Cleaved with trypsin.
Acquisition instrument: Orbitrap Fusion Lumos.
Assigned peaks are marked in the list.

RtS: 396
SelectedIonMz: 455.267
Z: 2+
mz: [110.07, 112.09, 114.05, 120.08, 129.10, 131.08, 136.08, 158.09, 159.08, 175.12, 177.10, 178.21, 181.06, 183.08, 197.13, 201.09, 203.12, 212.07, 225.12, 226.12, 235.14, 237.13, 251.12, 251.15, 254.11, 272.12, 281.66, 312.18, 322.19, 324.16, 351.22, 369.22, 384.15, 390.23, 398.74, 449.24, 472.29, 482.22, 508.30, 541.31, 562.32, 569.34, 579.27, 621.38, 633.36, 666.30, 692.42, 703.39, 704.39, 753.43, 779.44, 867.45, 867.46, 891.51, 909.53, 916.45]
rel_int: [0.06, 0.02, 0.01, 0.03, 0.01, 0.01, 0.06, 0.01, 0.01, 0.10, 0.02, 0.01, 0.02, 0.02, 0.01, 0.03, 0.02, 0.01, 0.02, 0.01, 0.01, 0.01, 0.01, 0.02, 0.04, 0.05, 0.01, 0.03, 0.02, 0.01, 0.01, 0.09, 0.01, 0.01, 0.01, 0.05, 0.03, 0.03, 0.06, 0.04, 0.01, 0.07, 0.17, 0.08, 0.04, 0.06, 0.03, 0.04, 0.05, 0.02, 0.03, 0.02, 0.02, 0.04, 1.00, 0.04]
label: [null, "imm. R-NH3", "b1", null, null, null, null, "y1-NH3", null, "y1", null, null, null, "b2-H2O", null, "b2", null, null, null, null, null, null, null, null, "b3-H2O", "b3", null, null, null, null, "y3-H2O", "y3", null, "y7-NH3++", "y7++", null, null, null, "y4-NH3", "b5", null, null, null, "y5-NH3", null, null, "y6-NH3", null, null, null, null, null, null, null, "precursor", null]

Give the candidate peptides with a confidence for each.
(ac)-ASALRPPR - 0.98

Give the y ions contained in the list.
y1, y3 and y7.